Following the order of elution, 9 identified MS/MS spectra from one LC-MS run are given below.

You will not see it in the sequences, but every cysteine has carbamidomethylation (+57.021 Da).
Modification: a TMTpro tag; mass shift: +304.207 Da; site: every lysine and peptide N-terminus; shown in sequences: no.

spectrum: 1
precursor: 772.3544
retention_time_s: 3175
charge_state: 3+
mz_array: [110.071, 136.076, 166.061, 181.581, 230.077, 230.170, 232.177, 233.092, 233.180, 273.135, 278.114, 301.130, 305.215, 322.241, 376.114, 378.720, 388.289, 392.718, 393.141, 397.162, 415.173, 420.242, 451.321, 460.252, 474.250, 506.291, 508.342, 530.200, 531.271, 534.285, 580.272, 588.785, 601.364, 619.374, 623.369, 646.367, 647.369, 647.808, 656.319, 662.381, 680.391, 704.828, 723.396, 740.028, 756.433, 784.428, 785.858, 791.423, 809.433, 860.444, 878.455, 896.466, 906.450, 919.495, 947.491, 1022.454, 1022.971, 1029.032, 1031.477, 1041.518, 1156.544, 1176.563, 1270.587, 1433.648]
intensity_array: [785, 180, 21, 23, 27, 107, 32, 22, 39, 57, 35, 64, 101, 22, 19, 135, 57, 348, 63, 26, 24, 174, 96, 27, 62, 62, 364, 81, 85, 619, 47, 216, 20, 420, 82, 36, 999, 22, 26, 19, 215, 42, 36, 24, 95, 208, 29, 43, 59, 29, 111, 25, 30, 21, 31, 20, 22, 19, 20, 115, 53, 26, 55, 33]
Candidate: DNIHYNDYS(+79.97)EGDGK
Match probability: 99%
What each peak is: {"451.321": "y1+ +K", "508.342": "y2+ +G", "623.369": "y3+ +D", "680.391": "y4+ +G", "809.433": "y5+ +E", "420.242": "b1+ +D", "534.285": "b2+ +N", "647.369": "b3+ +I", "784.428": "b4+ +H", "392.718": "b4++", "947.491": "b5+ +Y", "474.250": "b5++", "531.271": "b6++ +N", "1176.563": "b7+ +D", "588.785": "b7++", "662.381": "y4-H2O+", "791.423": "y5-H2O+", "878.455": "y6-H3PO4+", "1041.518": "y7-H3PO4+", "1156.544": "y8-H3PO4+", "1270.587": "y9-H3PO4+", "1433.648": "y10-H3PO4+", "785.858": "y11-H3PO4++", "580.272": "b7-NH3++", "704.828": "b9-H3PO4++", "506.291": "a2+", "619.374": "a3+", "756.433": "a4+", "919.495": "a5+", "230.077": "int ND", "273.135": "int HY-CO", "278.114": "int YN", "301.130": "int HY", "393.141": "int YND", "415.173": "int HYN", "530.200": "int HYND", "110.071": "imm H", "136.076": "imm Y", "305.215": "cleaved tag"}

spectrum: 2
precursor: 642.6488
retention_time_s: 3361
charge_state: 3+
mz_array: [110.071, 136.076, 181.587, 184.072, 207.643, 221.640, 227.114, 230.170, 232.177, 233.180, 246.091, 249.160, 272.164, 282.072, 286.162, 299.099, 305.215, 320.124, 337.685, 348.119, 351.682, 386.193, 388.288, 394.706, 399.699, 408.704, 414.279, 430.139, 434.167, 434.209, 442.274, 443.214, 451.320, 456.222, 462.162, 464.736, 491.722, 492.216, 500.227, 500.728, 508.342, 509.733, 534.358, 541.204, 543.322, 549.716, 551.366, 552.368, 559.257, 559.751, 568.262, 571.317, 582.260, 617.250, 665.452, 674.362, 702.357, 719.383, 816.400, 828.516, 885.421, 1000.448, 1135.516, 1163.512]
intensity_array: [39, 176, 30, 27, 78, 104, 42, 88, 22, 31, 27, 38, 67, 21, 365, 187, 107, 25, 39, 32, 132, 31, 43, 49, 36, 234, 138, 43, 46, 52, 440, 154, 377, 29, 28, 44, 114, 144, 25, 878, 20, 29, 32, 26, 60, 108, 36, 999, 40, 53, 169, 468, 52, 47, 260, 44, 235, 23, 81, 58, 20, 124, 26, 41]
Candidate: HEMNS(+79.97)DYITK
Match probability: 99%
What each peak is: {"451.320": "y1+ +K", "552.368": "y2+ +T", "665.452": "y3+ +I", "828.516": "y4+ +Y", "442.274": "b1+ +H", "221.640": "b1++", "571.317": "b2+ +E", "286.162": "b2++", "702.357": "b3+ +M", "351.682": "b3++", "816.400": "b4+ +N", "408.704": "b4++", "549.716": "b6++ +S(+79.97)D", "534.358": "y2-H2O+", "399.699": "b4-H2O++", "885.421": "b5-H3PO4+", "443.214": "b5-H3PO4++", "1000.448": "b6-H3PO4+", "500.728": "b6-H3PO4++", "541.204": "b6-NH3++", "1163.512": "b7-H3PO4+", "582.260": "b7-H3PO4++", "414.279": "a1+", "543.322": "a2+", "674.362": "a3+", "246.091": "int MN", "110.071": "imm H", "136.076": "imm Y", "305.215": "cleaved tag"}

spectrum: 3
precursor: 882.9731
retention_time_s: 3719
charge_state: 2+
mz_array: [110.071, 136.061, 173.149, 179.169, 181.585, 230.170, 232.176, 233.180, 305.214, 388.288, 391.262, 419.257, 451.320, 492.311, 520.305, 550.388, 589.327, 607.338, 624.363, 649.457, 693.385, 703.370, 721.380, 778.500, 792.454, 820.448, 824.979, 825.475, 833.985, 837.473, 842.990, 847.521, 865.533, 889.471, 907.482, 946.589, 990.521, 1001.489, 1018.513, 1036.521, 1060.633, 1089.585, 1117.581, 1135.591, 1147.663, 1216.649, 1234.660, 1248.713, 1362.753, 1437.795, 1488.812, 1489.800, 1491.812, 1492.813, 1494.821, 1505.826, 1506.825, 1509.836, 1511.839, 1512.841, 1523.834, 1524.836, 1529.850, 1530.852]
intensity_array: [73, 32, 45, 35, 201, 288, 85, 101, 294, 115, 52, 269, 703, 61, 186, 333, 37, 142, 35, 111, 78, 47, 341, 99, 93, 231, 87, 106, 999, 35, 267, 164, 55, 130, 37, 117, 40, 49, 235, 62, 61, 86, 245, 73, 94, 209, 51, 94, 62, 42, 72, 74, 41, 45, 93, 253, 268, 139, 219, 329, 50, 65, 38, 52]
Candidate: NTSNVS(+79.97)EVVK
Match probability: 99%
What each peak is: {"451.320": "y1+ +K", "550.388": "y2+ +V", "649.457": "y3+ +V", "778.500": "y4+ +E", "419.257": "b1+ +N", "520.305": "b2+ +T", "607.338": "b3+ +S", "721.380": "b4+ +N", "820.448": "b5+ +V", "847.521": "y5-H3PO4+", "946.589": "y6-H3PO4+", "1060.633": "y7-H3PO4+", "1147.663": "y8-H3PO4+", "1248.713": "y9-H3PO4+", "589.327": "b3-H2O+", "703.370": "b4-H2O+", "889.471": "b6-H3PO4+", "1018.513": "b7-H3PO4+", "1117.581": "b8-H3PO4+", "1216.649": "b9-H3PO4+", "391.262": "a1+", "492.311": "a2+", "693.385": "a4+", "792.454": "a5+", "833.985": "precursor-H3PO4++", "305.214": "cleaved tag"}

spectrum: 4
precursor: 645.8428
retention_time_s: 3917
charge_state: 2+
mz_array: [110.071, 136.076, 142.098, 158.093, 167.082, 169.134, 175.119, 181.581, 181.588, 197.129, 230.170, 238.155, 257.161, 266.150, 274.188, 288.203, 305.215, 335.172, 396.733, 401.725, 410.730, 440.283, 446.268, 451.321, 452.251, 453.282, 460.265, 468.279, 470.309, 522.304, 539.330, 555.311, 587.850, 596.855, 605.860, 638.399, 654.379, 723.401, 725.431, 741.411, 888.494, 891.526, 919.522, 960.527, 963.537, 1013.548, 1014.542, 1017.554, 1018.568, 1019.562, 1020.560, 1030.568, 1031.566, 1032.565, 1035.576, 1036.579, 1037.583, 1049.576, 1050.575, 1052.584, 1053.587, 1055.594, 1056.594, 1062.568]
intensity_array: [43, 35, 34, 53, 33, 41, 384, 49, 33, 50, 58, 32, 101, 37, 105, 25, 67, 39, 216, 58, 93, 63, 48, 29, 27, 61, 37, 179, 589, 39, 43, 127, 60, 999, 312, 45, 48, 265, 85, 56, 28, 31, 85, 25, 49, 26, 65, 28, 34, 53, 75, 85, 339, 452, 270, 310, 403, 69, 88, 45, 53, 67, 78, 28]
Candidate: YSVS(+79.97)PVVR
Match probability: 99%
What each peak is: {"175.119": "y1+ +R", "274.188": "y2+ +V", "470.309": "y4+ +PV", "468.279": "b1+ +Y", "555.311": "b2+ +S", "654.379": "b3+ +V", "158.093": "y1-NH3+", "257.161": "y2-NH3+", "453.282": "y4-NH3+", "539.330": "y5-H3PO4+", "638.399": "y6-H3PO4+", "725.431": "y7-H3PO4+", "723.401": "b4-H3PO4+", "919.522": "b6-H3PO4+", "440.283": "a1+", "596.855": "precursor-H3PO4++", "169.134": "int PV-CO", "197.129": "int PV", "136.076": "imm Y", "305.215": "cleaved tag"}

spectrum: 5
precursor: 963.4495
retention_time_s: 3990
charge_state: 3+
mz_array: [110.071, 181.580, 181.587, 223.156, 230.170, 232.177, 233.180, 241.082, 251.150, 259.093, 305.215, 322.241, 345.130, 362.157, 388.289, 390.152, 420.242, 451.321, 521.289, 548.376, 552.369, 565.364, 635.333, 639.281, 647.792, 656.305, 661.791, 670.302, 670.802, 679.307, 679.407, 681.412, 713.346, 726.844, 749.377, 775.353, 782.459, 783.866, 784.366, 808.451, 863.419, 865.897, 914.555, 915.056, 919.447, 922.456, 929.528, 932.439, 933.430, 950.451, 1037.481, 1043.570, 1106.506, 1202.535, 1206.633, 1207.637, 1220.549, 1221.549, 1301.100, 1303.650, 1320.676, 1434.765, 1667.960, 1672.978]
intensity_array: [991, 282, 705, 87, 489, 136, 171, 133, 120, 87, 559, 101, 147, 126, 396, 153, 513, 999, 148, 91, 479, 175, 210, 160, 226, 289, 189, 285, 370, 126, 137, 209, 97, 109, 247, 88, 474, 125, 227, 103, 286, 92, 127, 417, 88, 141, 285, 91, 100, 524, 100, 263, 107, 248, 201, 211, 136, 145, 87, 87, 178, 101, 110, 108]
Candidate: DTNNNSSS(+79.97)NHLNYNFTETK
Match probability: 95%
What each peak is: {"451.321": "y1+ +K", "552.369": "y2+ +T", "681.412": "y3+ +E", "782.459": "y4+ +T", "929.528": "y5+ +F", "1043.570": "y6+ +N", "1206.633": "y7+ +Y", "1320.676": "y8+ +N", "420.242": "b1+ +D", "521.289": "b2+ +T", "635.333": "b3+ +N", "749.377": "b4+ +N", "863.419": "b5+ +N", "950.451": "b6+ +S", "1037.481": "b7+ +S", "1303.650": "y8-NH3+", "932.439": "b6-H2O+", "933.430": "b6-NH3+", "1106.506": "b8-H3PO4+", "1220.549": "b9-H3PO4+", "679.307": "b10-H3PO4++", "922.456": "a6+", "223.156": "int HL-CO", "251.150": "int HL", "110.071": "imm H", "305.215": "cleaved tag", "1207.637": "y7+ isotope", "1221.549": "b9-H3PO4+ isotope"}

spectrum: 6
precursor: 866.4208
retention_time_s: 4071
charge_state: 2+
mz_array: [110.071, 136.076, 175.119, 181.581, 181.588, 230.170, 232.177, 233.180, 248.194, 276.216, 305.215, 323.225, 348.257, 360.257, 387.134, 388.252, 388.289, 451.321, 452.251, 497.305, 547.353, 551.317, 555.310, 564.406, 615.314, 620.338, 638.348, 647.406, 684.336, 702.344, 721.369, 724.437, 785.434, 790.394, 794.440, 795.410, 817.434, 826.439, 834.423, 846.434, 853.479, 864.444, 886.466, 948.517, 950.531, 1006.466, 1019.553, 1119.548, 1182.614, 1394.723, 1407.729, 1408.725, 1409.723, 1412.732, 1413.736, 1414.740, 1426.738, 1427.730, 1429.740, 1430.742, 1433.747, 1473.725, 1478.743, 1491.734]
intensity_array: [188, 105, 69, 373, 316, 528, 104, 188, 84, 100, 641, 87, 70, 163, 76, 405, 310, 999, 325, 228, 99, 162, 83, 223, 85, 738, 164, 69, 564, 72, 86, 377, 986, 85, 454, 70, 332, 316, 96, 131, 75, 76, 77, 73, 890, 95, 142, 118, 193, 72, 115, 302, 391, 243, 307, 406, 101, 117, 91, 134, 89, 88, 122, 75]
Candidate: M(+15.99)YS(+79.97)PECIK
Match probability: 99%
What each peak is: {"451.321": "y1+ +K", "564.406": "y2+ +I", "724.437": "y3+ +C", "853.479": "y4+ +E", "950.531": "y5+ +P", "452.251": "b1+ +M(+15.99)", "615.314": "b2+ +Y", "1019.553": "y6-H3PO4+", "1182.614": "y7-H3PO4+", "551.317": "b2-CH4SO+", "684.336": "b3-H3PO4+", "817.434": "precursor-H3PO4++", "834.423": "precursor-CH4SO++", "387.134": "int PEC", "136.076": "imm Y", "305.215": "cleaved tag"}

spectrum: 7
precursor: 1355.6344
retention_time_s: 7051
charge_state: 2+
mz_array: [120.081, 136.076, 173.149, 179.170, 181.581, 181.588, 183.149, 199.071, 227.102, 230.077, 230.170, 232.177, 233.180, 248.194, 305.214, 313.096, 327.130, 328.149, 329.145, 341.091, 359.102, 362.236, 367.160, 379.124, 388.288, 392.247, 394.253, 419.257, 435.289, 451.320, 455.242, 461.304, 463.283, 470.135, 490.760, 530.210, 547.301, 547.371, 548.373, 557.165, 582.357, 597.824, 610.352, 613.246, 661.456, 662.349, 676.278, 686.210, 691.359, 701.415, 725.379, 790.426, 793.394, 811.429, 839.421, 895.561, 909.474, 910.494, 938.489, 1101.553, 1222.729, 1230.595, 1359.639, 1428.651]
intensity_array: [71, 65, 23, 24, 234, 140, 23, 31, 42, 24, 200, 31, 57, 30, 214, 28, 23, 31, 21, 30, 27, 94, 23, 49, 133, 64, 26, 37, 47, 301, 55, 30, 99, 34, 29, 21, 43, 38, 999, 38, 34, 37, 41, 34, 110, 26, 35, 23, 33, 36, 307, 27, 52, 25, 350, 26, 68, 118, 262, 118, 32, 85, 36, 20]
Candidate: GTFDNVYEES(+79.97)CESFLPK
Match probability: 95%
What each peak is: {"451.320": "y1+ +K", "548.373": "y2+ +P", "661.456": "y3+ +L", "895.561": "y5+ +SF", "362.236": "b1+ +G", "463.283": "b2+ +T", "610.352": "b3+ +F", "725.379": "b4+ +D", "839.421": "b5+ +N", "938.489": "b6+ +V", "1101.553": "b7+ +Y", "1230.595": "b8+ +E", "1359.639": "b9+ +E", "1428.651": "b10-H3PO4+", "435.289": "a2+", "582.357": "a3+", "811.429": "a5+", "910.494": "a6+", "230.077": "int DN", "329.145": "int DNV", "120.081": "imm F", "136.076": "imm Y", "305.214": "cleaved tag"}

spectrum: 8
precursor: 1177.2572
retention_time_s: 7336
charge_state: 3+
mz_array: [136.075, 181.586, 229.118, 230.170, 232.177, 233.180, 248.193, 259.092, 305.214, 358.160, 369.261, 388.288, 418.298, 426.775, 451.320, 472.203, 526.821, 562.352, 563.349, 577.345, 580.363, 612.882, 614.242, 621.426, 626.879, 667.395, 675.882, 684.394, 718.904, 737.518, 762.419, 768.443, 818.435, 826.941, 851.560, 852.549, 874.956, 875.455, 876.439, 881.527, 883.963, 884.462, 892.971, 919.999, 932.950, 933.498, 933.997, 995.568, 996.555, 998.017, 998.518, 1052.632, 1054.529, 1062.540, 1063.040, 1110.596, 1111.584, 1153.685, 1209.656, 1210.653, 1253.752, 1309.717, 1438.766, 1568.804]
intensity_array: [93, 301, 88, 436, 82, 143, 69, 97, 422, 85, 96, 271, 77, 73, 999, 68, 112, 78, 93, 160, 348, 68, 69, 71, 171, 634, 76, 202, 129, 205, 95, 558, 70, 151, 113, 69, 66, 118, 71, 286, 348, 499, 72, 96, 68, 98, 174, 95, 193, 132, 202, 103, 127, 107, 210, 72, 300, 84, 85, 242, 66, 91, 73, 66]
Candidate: KNSNTVDS(+79.97)SENVEEVVDNLTSEK
Match probability: 90%
Next best: KNSNTVDSS(+79.97)ENVEEVVDNLTSEK (prob. 5%)
The doubt is over which residue is modified.
What each peak is for the first candidate: {"451.320": "y1+ +K", "580.363": "y2+ +E", "667.395": "y3+ +S", "768.443": "y4+ +T", "881.527": "y5+ +L", "995.568": "y6+ +N", "1110.596": "y7+ +D", "1209.656": "y8+ +V", "737.518": "b1+ +K", "369.261": "b1++", "851.560": "b2+ +N", "1052.632": "b4+ +SN", "526.821": "b4++", "1153.685": "b5+ +T", "577.345": "b5++", "626.879": "b6++ +V", "684.394": "b7++ +D", "932.950": "b11++", "562.352": "y2-H2O+", "675.882": "b7-NH3++", "718.904": "b8-H3PO4++", "762.419": "b9-H3PO4++", "826.941": "b10-H3PO4++", "883.963": "b11-H3PO4++", "933.498": "b12-H3PO4++", "998.017": "b13-H3PO4++", "1062.540": "b14-H3PO4++", "229.118": "int VE", "259.092": "int EE", "358.160": "int VEE", "472.203": "int ENVE", "305.214": "cleaved tag", "884.462": "b11-H3PO4++ isotope", "933.997": "b12-H3PO4++ isotope", "998.518": "b13-H3PO4++ isotope", "1063.040": "b14-H3PO4++ isotope"}

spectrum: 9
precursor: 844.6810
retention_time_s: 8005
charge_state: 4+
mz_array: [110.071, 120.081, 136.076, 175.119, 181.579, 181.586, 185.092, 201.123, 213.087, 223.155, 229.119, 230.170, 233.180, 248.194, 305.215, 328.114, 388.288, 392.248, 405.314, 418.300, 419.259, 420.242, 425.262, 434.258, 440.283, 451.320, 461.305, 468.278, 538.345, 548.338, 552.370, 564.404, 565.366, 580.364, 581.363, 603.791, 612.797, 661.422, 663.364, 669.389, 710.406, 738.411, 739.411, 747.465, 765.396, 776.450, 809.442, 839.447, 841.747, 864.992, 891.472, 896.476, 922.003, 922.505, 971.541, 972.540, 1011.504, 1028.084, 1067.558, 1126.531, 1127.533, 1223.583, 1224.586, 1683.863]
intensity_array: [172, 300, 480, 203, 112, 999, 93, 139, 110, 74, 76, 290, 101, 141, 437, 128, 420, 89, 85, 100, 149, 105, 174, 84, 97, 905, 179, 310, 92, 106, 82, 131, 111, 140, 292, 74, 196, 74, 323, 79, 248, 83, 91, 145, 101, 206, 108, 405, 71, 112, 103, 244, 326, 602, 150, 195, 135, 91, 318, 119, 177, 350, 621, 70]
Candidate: YLEELDIKDDVLPDDSAS(+79.97)MIHIR
Match probability: 95%
What each peak is: {"175.119": "y1+ +R", "425.262": "y3+ +HI", "538.345": "y4+ +I", "669.389": "y5+ +M", "468.278": "b1+ +Y", "581.363": "b2+ +L", "710.406": "b3+ +E", "839.447": "b4+ +E", "1067.558": "b6+ +LD", "922.003": "b10++", "971.541": "b11++ +V", "1028.084": "b12++ +L", "738.411": "y6-H3PO4+", "809.442": "y7-H3PO4+", "896.476": "y8-H3PO4+", "1011.504": "y9-H3PO4+", "1126.531": "y10-H3PO4+", "1223.583": "y11-H3PO4+", "440.283": "a1+", "328.114": "int PDD", "661.422": "int DIK", "663.364": "int KDD", "776.450": "int DIKD", "110.071": "imm H", "136.076": "imm Y", "305.215": "cleaved tag", "922.505": "b10++ isotope"}

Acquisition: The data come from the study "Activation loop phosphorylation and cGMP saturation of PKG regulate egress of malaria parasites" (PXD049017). The sample under study is from Plasmodium falciparum 3D7. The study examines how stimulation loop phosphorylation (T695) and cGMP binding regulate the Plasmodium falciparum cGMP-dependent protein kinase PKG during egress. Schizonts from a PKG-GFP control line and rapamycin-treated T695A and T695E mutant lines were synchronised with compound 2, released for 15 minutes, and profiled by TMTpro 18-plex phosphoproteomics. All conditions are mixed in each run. Sample details: strain: 3D7; material: schizonts; treatment: compound 2 for 2 h then washout for 15 min; extract: phosphopeptides (SMOAC TiO2 and Fe-NTA), high pH reversed-phase fraction; tmt mix: PKG-GFP control, pkg T695A and pkg T695E lines (rapamycin treated), 3 biological x 2 technical replicates; fraction: 4. The protein sample was treated with trypsin for digestion. Spectra were acquired by HCD fragmentation; the instrument was Orbitrap Eclipse.